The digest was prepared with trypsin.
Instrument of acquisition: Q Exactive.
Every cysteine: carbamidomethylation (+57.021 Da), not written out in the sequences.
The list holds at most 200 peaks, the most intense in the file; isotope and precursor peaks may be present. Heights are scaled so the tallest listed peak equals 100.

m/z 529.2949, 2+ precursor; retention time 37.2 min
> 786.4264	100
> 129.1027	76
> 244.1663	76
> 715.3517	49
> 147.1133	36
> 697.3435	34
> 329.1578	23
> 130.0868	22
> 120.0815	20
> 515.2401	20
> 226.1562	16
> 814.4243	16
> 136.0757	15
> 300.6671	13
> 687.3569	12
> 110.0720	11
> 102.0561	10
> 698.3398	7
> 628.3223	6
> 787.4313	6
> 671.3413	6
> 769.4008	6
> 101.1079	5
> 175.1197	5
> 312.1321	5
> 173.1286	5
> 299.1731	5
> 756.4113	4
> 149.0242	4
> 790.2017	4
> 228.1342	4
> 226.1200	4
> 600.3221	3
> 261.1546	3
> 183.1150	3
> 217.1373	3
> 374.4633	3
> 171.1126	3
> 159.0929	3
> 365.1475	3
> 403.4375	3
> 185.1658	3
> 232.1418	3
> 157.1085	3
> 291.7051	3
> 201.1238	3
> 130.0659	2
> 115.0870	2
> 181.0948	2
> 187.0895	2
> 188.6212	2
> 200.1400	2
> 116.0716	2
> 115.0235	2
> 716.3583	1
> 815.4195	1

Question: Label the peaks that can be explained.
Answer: y1 +K at 147.1133, y2 +P at 244.1663, b3 +RGD at 329.1578, b4 +W at 515.2401, b5 +I at 628.3223, b6 +S at 715.3517, b7 +V at 814.4243, y1-H2O at 129.1027, y1-NH3 at 130.0868, y2-H2O at 226.1562, b3-NH3 at 312.1321, b6-H2O at 697.3435, a6 at 687.3569, a7 at 786.4264, internal-IS-CO at 173.1286, internal-IS-H2O at 183.1150, internal-IS at 201.1238, immonium K at 101.1079, immonium W at 159.0929, b6 13C at 716.3583, a7 13C at 787.4313

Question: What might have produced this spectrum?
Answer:
* RGDWISVPK, probability 99%

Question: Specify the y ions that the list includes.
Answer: y1 and y2.

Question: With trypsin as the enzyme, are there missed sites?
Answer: The chain stayed uncut after R1, which makes 1.

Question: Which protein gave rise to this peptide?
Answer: Mechanosensitive ion channel family protein (FUT82_05795, A0AAE6ISR3, Treponema phagedenis), residues 200 to 208 (other genes whose proteins hold it: 1).